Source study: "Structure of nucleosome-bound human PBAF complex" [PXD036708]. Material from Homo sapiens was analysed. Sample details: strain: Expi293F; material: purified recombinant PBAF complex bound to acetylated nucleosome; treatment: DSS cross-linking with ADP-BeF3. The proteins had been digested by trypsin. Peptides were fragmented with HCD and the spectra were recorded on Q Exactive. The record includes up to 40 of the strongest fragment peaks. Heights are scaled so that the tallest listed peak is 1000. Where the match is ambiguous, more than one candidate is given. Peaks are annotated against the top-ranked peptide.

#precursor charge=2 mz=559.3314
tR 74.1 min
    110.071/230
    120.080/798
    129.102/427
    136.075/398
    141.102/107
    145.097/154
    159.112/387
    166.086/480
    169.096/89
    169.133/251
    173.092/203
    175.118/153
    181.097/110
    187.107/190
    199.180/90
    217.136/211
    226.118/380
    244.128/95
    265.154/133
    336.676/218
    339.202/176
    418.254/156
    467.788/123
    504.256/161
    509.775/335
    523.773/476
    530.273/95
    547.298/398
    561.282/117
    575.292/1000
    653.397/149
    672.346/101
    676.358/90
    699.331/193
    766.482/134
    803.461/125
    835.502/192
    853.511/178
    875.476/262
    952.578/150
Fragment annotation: 120.080 -> imm F, 159.112 -> a2, 166.086 -> y1, 169.096 -> b2-H2O, 187.107 -> b2, 265.154 -> y2, 339.202 -> PQI internal, 418.254 -> b8-H2O^2, 467.788 -> b9-H2O^2, 653.397 -> b6, 766.482 -> b7, 803.461 -> y7, 835.502 -> b8-H2O, 853.511 -> b8, 952.578 -> b9
Leading candidate: SVKPQILSVF, probability 99%
Elemental formula: C53H88N12O14 | Calculated monoisotopic mass: 1116.6543 Da | Precursor mass error: -5.4 ppm | Matched intensity: 36% | Bonds covered: 6 of 9 | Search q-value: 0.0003 | Protein's organism: Homo sapiens